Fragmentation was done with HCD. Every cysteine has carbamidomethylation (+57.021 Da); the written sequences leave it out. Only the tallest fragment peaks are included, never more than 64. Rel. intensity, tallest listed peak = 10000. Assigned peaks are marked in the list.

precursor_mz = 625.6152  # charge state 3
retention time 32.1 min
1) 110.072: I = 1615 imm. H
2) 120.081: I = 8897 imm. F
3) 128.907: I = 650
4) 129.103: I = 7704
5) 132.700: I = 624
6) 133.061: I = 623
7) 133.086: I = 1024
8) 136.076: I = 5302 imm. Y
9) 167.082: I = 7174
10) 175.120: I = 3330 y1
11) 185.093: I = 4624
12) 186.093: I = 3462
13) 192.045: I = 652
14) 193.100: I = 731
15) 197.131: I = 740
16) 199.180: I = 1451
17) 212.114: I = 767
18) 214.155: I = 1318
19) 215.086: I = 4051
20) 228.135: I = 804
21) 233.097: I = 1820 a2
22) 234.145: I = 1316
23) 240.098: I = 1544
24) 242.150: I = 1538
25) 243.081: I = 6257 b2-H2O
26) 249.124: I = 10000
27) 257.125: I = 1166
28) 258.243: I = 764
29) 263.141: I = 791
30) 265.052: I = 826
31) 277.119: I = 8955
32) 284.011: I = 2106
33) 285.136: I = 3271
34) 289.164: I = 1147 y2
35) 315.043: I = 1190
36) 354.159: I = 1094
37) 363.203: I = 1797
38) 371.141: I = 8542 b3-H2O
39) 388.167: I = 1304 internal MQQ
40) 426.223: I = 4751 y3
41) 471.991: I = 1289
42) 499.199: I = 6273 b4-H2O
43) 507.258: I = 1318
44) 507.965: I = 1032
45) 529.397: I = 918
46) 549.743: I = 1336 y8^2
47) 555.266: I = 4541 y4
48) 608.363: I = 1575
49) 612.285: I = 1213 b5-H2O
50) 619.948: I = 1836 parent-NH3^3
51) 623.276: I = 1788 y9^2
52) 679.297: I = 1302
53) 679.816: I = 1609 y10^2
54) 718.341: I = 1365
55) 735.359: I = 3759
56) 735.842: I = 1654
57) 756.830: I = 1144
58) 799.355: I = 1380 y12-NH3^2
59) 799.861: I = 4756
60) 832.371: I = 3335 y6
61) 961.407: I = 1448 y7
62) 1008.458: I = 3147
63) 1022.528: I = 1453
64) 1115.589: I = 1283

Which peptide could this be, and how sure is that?
EMQQLFHENYEHNR, confident, 99%

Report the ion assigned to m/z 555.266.
m/z 555.266 is due to y4, that is, the last 4 residues (EHNR), charge 1+.

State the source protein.
Chondroitin sulfate synthase 3 (CHSY3, Q70JA7), residues 362 to 375.

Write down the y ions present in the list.
y1, y2, y3, y4, y6, y7, y8, y9 and y10.